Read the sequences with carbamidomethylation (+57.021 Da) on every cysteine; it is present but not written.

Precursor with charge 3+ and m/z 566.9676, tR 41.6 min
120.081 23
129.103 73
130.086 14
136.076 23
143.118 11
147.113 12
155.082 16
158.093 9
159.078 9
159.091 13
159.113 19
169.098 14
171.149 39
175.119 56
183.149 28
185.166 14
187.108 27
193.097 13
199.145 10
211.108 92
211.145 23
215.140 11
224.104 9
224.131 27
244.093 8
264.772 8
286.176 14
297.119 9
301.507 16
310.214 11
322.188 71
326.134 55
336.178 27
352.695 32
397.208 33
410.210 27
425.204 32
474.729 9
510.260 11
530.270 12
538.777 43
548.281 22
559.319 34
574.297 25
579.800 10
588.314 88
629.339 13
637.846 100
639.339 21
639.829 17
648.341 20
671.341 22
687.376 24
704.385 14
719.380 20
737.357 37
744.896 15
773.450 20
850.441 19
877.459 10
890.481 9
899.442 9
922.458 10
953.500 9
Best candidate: LN[-17.0265]DVVVKEDRPEFR, probability 75% or another sequence or form, probability 25%
Assigned peaks:
120.081 → immonium F
158.093 → y1-NH3
171.149 → VV-CO internal
175.119 → y1
193.097 → b2-H2O
199.145 → VV internal
211.108 → b2
322.188 → y2
326.134 → b3
352.695 → y5^2+
397.208 → a4
410.210 → y6^2+
425.204 → b4
474.729 → y7^2+
530.270 → y4-H2O
538.777 → y8^2+
548.281 → y4
579.800 → y9-NH3^2+
588.314 → y9^2+
629.339 → y10-NH3^2+
637.846 → y10^2+
687.376 → y11^2+
704.385 → y5
744.896 → y12^2+

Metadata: Sample source (organism): Streptomyces peucetius subsp. caesius. Protease: trypsin. The instrument was Q Exactive HF, and the fragmentation method was HCD.